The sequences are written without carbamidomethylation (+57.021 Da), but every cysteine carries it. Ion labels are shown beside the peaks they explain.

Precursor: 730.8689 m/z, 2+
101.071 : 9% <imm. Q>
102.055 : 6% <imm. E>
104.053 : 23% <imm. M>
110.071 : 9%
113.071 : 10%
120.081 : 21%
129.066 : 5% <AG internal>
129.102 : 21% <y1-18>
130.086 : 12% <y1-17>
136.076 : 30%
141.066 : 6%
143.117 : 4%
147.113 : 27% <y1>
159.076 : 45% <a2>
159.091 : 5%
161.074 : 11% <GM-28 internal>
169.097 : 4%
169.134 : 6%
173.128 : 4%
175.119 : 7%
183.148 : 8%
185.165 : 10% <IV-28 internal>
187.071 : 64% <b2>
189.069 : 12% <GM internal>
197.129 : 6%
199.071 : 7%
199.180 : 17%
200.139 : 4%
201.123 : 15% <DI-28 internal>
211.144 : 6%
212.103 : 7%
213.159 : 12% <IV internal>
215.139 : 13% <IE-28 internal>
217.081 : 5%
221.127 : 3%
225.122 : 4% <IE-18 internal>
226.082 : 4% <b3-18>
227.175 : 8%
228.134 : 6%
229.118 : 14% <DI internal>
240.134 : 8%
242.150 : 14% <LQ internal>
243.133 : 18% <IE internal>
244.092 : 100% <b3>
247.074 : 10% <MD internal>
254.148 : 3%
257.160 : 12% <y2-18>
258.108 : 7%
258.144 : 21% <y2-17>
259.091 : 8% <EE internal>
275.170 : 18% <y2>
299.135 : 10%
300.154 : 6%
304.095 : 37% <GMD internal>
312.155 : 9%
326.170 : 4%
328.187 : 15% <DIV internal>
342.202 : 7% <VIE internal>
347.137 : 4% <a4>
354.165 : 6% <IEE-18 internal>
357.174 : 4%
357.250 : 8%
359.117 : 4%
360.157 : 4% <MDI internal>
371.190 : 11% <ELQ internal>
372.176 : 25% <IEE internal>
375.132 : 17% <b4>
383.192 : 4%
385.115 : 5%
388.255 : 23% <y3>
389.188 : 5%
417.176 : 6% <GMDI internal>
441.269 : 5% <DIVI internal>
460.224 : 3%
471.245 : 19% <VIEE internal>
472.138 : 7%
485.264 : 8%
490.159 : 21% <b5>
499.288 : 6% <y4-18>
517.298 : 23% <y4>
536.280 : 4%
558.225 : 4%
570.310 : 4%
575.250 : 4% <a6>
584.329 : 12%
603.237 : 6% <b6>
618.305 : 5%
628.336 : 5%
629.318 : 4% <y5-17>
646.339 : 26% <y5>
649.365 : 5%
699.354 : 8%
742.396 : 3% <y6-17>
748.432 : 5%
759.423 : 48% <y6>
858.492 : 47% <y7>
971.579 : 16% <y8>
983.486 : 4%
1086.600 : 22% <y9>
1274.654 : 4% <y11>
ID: DAGMDIVIEELQK
How sure: near certain
PTMs: none; Calculated mass: 1459.7228 Da; Precursor mass error: +0.3 ppm; Share of listed intensity explained: 73%; Observed mass: 1459.723 Da; Stretches of unproven order: D1-A2

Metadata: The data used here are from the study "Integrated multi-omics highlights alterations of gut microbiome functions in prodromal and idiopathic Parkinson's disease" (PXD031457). Conditions of this sample: organism: human gut metagenome; material: feces. The proteins had been digested by trypsin. The instrument in this experiment was Q Exactive HF.